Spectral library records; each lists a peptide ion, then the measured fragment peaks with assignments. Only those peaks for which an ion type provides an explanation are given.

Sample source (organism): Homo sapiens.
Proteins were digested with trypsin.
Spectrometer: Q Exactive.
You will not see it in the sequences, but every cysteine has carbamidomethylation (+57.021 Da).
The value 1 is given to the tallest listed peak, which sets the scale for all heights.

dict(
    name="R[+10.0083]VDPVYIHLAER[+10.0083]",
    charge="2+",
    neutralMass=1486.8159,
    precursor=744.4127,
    mass_to_charge=[381.21, 1107.62, 110.07, 185.13, 735.40, 251.15, 495.77, 167.12, 266.19, 740.40, 1089.60, 1303.71, 238.19, 197.13, 136.08, 1304.69, 610.34, 1321.71, 360.19, 314.17, 1275.71, 911.50, 473.27],
    I=[1.00, 0.66, 0.20, 0.18, 0.13, 0.06, 0.06, 0.05, 0.05, 0.05, 0.04, 0.04, 0.04, 0.03, 0.03, 0.03, 0.03, 0.03, 0.02, 0.02, 0.02, 0.02, 0.02],
    assignment=["b3", "y9", "immonium H", "y1", "precursor-H2O²⁺", "internal-IH", "b8²⁺", "y1-H2O", "b2", "b6", "y9-H2O", "b11", "a2", "internal-PV", "immonium Y", "y11-NH3", "internal-PVYIH", "y11", "internal-PVY", "y2", "a11", "y7", "internal-PVYI"]
)
Est. probability: 99%

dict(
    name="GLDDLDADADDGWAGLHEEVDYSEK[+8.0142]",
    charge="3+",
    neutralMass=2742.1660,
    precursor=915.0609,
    mass_to_charge=[534.27, 1143.51, 401.17, 1313.60, 286.14, 348.12, 344.14, 371.20, 279.10, 1384.64, 649.29, 229.12, 201.12, 231.06, 302.10, 1007.44, 1006.44, 284.17, 266.16, 486.26, 877.41, 814.87, 383.16, 251.10, 814.38, 366.13, 1115.47, 748.36, 514.25, 1057.95, 1022.44, 929.41, 692.84, 459.17, 267.11, 1295.60, 203.07, 700.32],
    I=[1.00, 0.79, 0.78, 0.74, 0.72, 0.62, 0.61, 0.61, 0.57, 0.56, 0.50, 0.49, 0.48, 0.45, 0.40, 0.31, 0.30, 0.30, 0.30, 0.28, 0.28, 0.27, 0.27, 0.26, 0.25, 0.24, 0.23, 0.23, 0.21, 0.21, 0.20, 0.18, 0.18, 0.17, 0.16, 0.16, 0.14, 0.14],
    assignment=["y4", "y9", "b4", "y11", "b3", "internal-DYS-H2O", "internal-LDD", "y3", "internal-DY", "y12", "y5", "internal-LD", "internal-LD-CO", "internal-DD", "internal-DAD", "y8 M+1", "y8", "y2", "y2-H2O", "a5", "y7", "y14²⁺ M+1", "b4-H2O", "internal-YS", "y14²⁺", "internal-DYS", "y20²⁺", "y6", "b5", "y19²⁺", "y18²⁺", "y16²⁺", "y12²⁺", "internal-DDLD", "internal-HE", "y11-H2O", "internal-DD-CO", "b7"]
)
Est. probability: 99%

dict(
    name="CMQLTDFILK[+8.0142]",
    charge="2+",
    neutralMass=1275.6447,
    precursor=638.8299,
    mass_to_charge=[120.08, 264.08, 268.21, 155.13, 133.04, 101.07, 420.13, 364.15, 137.12, 857.52, 104.05, 744.44, 292.08, 968.56, 381.30, 477.24, 330.17, 528.37],
    I=[1.00, 0.68, 0.52, 0.51, 0.49, 0.41, 0.38, 0.34, 0.32, 0.27, 0.25, 0.24, 0.23, 0.19, 0.17, 0.17, 0.13, 0.12],
    assignment=["immonium F", "a2", "y2", "y1", "a1", "immonium Q", "b3", "internal-TDF", "y1-H2O", "y7", "immonium M", "y6", "b2", "y8-NH3", "y3", "internal-LTDF", "internal-LTD", "y4"]
)
Est. probability: 99%

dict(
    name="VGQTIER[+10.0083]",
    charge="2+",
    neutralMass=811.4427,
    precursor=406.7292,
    mass_to_charge=[72.08, 86.10, 101.07, 185.13, 84.04, 157.10, 319.68, 713.38, 528.30, 427.26, 129.10, 314.17],
    I=[1.00, 0.31, 0.24, 0.19, 0.10, 0.08, 0.07, 0.07, 0.06, 0.06, 0.06, 0.04],
    assignment=["immonium V", "immonium L/I", "immonium Q", "y1", "immonium E-H2O", "b2", "y5-H2O²⁺", "y6", "y4", "y3", "a2", "y2"]
)
Est. probability: 99%

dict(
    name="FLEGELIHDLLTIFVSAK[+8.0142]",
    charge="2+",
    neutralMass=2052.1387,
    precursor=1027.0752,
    mass_to_charge=[233.16, 313.20, 1251.71, 261.16, 155.13, 559.33, 226.16, 1363.72, 253.09, 773.46, 412.26, 689.35, 300.15, 366.18, 1054.52, 999.62, 1114.67, 215.14, 390.20, 429.20, 479.26, 576.27, 316.11, 243.13],
    I=[1.00, 0.92, 0.67, 0.57, 0.53, 0.46, 0.34, 0.33, 0.32, 0.32, 0.31, 0.29, 0.28, 0.26, 0.25, 0.24, 0.22, 0.20, 0.20, 0.19, 0.18, 0.17, 0.17, 0.16],
    assignment=["a2", "y3", "y11", "b2", "y1", "y5", "y2", "b12-H2O", "internal-HD", "y7", "y4", "b6", "internal-LEG", "internal-IHD", "b9", "y9", "y10", "internal-LT", "b3", "internal-LEGE", "internal-LIHD", "b5", "internal-EGE", "internal-LE"]
)
Est. probability: 99%